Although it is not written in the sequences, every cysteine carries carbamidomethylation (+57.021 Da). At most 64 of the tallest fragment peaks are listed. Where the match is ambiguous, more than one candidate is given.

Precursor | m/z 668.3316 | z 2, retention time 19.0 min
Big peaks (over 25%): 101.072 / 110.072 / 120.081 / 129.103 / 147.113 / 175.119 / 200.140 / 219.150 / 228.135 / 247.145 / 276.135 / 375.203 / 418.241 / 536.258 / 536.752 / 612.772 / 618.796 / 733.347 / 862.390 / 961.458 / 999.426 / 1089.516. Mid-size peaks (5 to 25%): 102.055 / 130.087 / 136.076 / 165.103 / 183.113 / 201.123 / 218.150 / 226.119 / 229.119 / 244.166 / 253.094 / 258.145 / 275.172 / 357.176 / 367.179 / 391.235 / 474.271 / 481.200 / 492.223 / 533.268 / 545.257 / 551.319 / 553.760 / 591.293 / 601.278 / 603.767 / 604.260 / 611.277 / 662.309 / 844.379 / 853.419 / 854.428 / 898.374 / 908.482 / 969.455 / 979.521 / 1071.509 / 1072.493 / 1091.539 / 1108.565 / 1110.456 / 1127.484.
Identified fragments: 175.12 (y1); 418.24 (y3); 533.27 (y4); 662.31 (y5); 733.35 (y6); 367.18 (y6(2+)); 862.39 (y7); 961.46 (y8); 1089.52 (y9); 545.26 (y9(2+)); 618.80 (y10(2+)); 247.15 (b2); 375.20 (b3); 474.27 (b4); 844.38 (y7-18); 1071.51 (y9-18); 1072.49 (y9-17); 536.26 (y9-18(2+)); 536.75 (y9-17(2+)); 219.15 (a2); 200.14 (internal QV-28); 201.12 (internal VE-28); 228.14 (internal QV); 229.12 (internal VE); 276.14 (internal FQ); 357.18 (internal QVE); 101.07 (imm. Q); 102.06 (imm. E); 120.08 (imm. F)
Top hit: VFQVEAEDKDR, firm
Modified residues: none; Chemical formula: C57H90N16O21; Explained intensity: 67%; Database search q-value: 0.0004; Protein: Protocadherin-like protein (LOC116305383, A0A6P8IZC5); Position in protein: 2246-2256; Order taken from the database: K9-D10

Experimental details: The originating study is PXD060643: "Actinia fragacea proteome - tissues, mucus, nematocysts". The sample was taken from Actinia fragacea. Protease for the digest: trypsin. Instrument: Q Exactive HF (fragmentation by HCD).